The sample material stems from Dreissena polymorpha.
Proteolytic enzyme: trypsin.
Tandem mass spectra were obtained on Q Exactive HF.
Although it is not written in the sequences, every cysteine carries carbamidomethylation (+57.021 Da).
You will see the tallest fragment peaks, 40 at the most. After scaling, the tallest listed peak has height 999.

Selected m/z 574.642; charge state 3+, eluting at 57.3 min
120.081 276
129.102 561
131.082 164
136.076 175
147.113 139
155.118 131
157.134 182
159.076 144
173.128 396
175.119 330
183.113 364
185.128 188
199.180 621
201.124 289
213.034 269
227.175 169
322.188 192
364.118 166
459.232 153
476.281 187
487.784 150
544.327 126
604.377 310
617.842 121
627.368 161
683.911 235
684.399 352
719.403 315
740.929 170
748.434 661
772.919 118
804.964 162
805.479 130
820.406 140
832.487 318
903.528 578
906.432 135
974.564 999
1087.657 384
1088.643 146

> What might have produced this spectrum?
LSASEM(+15.99)IAALN(+0.98)KTSLR
Estimated probability: 99%

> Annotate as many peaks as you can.
- 131.082: int SA-CO
- 157.134: int IA-CO
- 159.076: int SA
- 173.128: a2
- 175.119: y1
- 183.113: b2-H2O
- 185.128: int IA
- 201.124: b2
- 364.118: int SEM(+15.99)
- 476.281: y4
- 487.784: y9 2+
- 544.327: y10 2+
- 604.377: y5
- 617.842: y11 2+
- 719.403: y6
- 832.487: y7
- 903.528: y8
- 974.564: y9
- 1087.657: y10

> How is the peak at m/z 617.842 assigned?
m/z 617.842 is identified as y11 2+, representing the last 11 residues (MIAALNKTSLR), charge 2+.

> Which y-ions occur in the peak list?
y1, y4, y5, y6, y7, y8, y9, y10 and y11.